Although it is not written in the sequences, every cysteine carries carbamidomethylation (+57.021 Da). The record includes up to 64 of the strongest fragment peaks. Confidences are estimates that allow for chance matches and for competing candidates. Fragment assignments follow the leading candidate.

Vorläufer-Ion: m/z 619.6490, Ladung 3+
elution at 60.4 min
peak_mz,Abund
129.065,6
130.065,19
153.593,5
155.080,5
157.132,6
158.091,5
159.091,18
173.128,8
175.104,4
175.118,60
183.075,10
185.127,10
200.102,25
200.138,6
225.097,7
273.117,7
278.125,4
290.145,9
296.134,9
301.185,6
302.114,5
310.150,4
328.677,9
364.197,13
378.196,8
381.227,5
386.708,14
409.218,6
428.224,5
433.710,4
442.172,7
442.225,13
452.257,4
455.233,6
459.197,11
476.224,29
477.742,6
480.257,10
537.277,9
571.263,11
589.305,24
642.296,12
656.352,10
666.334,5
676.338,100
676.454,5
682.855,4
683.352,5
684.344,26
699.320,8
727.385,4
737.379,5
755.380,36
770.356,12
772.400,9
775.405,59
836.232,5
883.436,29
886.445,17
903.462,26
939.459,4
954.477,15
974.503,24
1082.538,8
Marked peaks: 175.118 -> y1 | 290.145 -> y2 | 476.224 -> y3 | 589.305 -> y4 | 676.338 -> y5 | 775.405 -> y6 | 903.462 -> y7 | 974.503 -> y8 | 185.127 -> b2 | 409.218 -> b4 | 480.257 -> b5 | 537.277 -> b6 | 684.344 -> b7 | 755.380 -> b8 | 378.196 -> b8 2+ | 883.436 -> b9 | 442.225 -> b9 2+ | 954.477 -> b10 | 477.742 -> b10 2+ | 1082.538 -> b11 | 158.091 -> y1-NH3 | 273.117 -> y2-NH3 | 459.197 -> y3-NH3 | 886.445 -> y7-NH3 | 666.334 -> b7-H2O | 737.379 -> b8-H2O | 433.710 -> b9-NH3 2+ | 682.855 -> b14-NH3 2+ | 157.132 -> a2 | 381.227 -> a4 | 452.257 -> a5 | 656.352 -> a7 | 727.385 -> a8 | 129.065 -> int AG | 200.102 -> int AQ | 225.097 -> int SH | 278.125 -> int ASH-H2O | 296.134 -> int ASH | 302.114 -> int WD | 159.091 -> imm(W) | 683.352 -> b14-NH3 2+ isotope
Peptide candidates:
* LASHAGFAQAQVSLWDR: near certain
Mods: none
Mass error: -4.2 ppm
Intensity explained: 78%
Bonds covered: 14 of 16
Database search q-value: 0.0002
From protein: Putative Vitamin B12 transporter BtuB (NITMOv2_1830, A0A0K2GBC1)
Location: 396-412
Order taken from the database: L1-A2, S3-H4

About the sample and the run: Biological source: Nitrospira moscoviensis. Sample conditions: run type: fraction series; strain: M-1; genome: NZ_CP011801.1; material: cells; medium: NOB mineral salts medium with nitrite; setting: membrane bioreactor, steady state; extract: soluble protein fraction, high pH reversed-phase fractionated; fraction: high pH fraction 7. Protein cleavage by trypsin. The measurements were made on Q Exactive.